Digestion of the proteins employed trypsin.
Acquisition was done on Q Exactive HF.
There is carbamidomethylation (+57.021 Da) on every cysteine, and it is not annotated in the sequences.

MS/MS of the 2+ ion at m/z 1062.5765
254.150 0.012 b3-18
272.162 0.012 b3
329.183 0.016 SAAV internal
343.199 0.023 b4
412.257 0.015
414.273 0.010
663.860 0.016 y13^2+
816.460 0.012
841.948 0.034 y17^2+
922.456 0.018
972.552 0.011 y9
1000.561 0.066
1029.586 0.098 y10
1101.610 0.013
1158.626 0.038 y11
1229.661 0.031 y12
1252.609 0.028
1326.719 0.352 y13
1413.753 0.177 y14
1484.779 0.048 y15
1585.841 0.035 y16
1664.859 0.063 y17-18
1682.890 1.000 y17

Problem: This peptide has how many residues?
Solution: 22 residues.

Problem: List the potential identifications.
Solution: LSAAVPTASPAEGGGFLLVNPR
Chance of being right: 99%
Close rivals: -

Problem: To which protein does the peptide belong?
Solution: PQ loop repeat-containing protein (TGVEG_253420, V4ZDB0, Toxoplasma gondii), residues 128 to 149; the same sequence is also encoded elsewhere (other genes: 1).

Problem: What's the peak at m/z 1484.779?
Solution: m/z 1484.779 is identified as y15, representing the last 15 residues (ASPAEGGGFLLVNPR), charge 1+.

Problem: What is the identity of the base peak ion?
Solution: That peak, m/z 1682.890, is y17: the last 17 residues (PTASPAEGGGFLLVNPR), charge 1+.

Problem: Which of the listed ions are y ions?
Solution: y9, y10, y11, y12, y13, y14, y15, y16 and y17.